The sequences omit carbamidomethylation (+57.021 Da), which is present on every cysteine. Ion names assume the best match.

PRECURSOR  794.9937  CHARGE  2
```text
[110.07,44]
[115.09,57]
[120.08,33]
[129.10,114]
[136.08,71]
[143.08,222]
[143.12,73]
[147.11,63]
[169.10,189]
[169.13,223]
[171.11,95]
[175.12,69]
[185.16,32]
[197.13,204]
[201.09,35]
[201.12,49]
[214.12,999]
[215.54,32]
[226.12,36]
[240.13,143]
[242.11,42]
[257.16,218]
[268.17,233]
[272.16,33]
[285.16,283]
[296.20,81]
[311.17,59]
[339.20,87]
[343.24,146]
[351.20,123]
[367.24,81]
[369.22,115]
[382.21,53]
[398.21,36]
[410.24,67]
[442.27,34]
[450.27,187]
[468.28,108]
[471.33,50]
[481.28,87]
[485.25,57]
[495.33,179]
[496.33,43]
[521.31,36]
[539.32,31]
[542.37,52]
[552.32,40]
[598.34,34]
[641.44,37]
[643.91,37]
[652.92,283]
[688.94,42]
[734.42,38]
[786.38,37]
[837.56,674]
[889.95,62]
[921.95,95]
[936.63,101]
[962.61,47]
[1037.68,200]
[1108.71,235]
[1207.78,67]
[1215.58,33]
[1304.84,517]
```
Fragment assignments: {"147.11": "y1", "343.24": "y3", "471.33": "y4", "542.37": "y5", "641.44": "y6", "837.56": "y8", "936.63": "y9", "1037.68": "y10", "1108.71": "y11", "1207.78": "y12", "1304.84": "y13", "652.92": "y13++", "143.08": "b2", "214.12": "b3", "285.16": "b4", "382.21": "b5", "481.28": "b6", "552.32": "b7", "129.10": "y1-H2O", "643.91": "y13-H2O++", "734.42": "b9-H2O", "115.09": "a2", "257.16": "a4", "143.12": "int(VA-CO)", "169.10": "int(AP)", "169.13": "int(PV-CO)", "171.11": "int(VA)", "197.13": "int(PV)", "201.12": "int(TV)", "240.13": "int(AAP)", "268.17": "int(APV)", "272.16": "int(VAT)", "296.20": "int(VPV)", "311.17": "int(AAAP)", "339.20": "int(AAPV)", "367.24": "int(PVVA)", "369.22": "int(PVAT)", "468.28": "int(PVATV)", "495.33": "int(PVVAK)"}
Potential peptides:
#1 AAAAPVATVPVVAKPVK (0.99)
Formula: C74H129N19O19
Calculated monoisotopic mass: 1587.9712 Da
Mass error: +1.0 ppm
Bonds covered: 13 of 16
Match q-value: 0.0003
Protein match: Protein for assembly of pre-ribosomal particles containing 18S rRNA (Esi_0145_0036, D8LF99)
Protein positions: 24-40
Taxon: Ectocarpus siliculosus
Order taken from the database: P10-V11, P15-V16

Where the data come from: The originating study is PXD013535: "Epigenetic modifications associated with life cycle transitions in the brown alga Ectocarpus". Sample origin: Ectocarpus siliculosus. Recorded for this sample: strain: Ec32; material: histones from isolated nuclei; extract: acid-extracted histones, SDS-PAGE gel band, protease digest. For digestion, trypsin was used. MS2 spectra: HCD, acquired on Q Exactive HF-X.